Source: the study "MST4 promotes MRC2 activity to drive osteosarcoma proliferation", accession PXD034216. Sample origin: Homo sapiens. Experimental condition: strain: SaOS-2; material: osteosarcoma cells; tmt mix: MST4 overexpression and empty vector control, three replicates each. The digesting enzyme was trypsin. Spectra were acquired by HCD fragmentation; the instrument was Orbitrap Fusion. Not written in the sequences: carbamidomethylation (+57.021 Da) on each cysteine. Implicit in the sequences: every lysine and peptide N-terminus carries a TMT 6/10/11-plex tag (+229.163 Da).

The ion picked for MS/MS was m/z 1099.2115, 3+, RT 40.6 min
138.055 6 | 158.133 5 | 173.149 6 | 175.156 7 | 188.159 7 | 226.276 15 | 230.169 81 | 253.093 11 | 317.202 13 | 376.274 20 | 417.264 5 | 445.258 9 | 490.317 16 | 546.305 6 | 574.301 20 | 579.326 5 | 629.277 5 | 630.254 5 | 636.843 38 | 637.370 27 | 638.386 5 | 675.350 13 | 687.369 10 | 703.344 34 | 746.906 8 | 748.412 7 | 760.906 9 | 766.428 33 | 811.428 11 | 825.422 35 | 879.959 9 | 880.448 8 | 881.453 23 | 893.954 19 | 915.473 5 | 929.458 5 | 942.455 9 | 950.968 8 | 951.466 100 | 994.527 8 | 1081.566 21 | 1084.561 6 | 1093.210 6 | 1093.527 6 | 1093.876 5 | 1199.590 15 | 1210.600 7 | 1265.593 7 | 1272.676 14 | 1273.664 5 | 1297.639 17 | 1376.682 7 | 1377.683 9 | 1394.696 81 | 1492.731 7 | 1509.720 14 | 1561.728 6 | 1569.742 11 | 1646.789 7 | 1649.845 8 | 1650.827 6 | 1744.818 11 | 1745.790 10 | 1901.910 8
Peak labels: y1 +K 376.274 | y2 +N 490.317 | y4 +EF 766.428 | y5 +D 881.453 | y6 +I 994.527 | y7 +S 1081.566 | y8 +E 1210.600 | y9 +S 1297.639 | y10 +P 1394.696 | y11 +D 1509.720 | y12 +H 1646.789 | b1 +S 317.202 | b2 +Q 445.258 | b3 +E 574.301 | b4 +E 703.344 | b6^2+ +PK 579.326 | b7 +D 1272.676 | b7^2+ 636.843 | b8^2+ +T 687.369 | b9^2+ +F 760.906 | b10 +E 1649.845 | b10^2+ 825.422 | b11^2+ +H 893.954 | b12 +D 1901.910 | b12^2+ 951.466 | b18^2+ 1265.593 | y4-H2O 748.412 | y10-H2O 1376.682 | y10-NH3 1377.683 | b12-H2O^2+ 942.455 | a2 417.264 | a3 546.305 | a4 675.350 | parent-H2O^3+ 1093.210 | parent-NH3^3+ 1093.527 | internal HD 253.093 | internal PSESID 629.277 | whole tag 230.169
Sequence: SQEEPKDTFEHDPSESIDEFNK
Probability: 0.99
Not ruled out: none
Calculated mass: 3294.6137 Da | Explained intensity: 77% | Cleavages seen: 19 of 21 | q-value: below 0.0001 | Measured neutral mass: 3294.613 Da | Residues the ladder does not order: P5-K6, E19-F20